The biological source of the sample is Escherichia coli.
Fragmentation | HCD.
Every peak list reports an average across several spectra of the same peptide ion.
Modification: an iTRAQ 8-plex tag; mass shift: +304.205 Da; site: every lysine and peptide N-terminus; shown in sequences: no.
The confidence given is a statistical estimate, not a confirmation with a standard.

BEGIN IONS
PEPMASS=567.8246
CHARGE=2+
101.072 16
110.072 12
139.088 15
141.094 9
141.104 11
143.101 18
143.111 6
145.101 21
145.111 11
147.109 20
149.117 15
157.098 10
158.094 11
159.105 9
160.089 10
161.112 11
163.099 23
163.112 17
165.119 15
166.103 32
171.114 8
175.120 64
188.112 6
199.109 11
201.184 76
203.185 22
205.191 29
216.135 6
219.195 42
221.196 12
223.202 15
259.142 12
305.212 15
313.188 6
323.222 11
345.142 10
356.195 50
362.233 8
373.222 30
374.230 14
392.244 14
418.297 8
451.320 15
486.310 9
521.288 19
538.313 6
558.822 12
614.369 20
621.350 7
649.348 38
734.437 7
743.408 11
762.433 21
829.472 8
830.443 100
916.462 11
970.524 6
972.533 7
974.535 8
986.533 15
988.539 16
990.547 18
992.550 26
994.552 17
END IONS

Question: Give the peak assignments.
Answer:
| m/z | ion |
|---|---|
| 175.12 | y1 +R |
| 373.22 | y3 +PT |
| 486.31 | y4 +L |
| 614.37 | y5 +Q |
| 743.41 | y6 +E |
| 392.24 | b1 +S |
| 521.29 | b2 +E |
| 649.35 | b3 +Q |
| 762.43 | b4 +L |
| 158.09 | y1-NH3 |
| 259.14 | y2-NH3 |
| 356.20 | y3-NH3 |
| 621.35 | a3 |
| 734.44 | a4 |
| 558.82 | prec-H2O^2+ |
| 101.07 | immonium Q |
| 305.21 | intact tag |
| 374.23 | y3 iso1 |

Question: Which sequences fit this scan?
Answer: SEQLPTR (almost certain, 99%)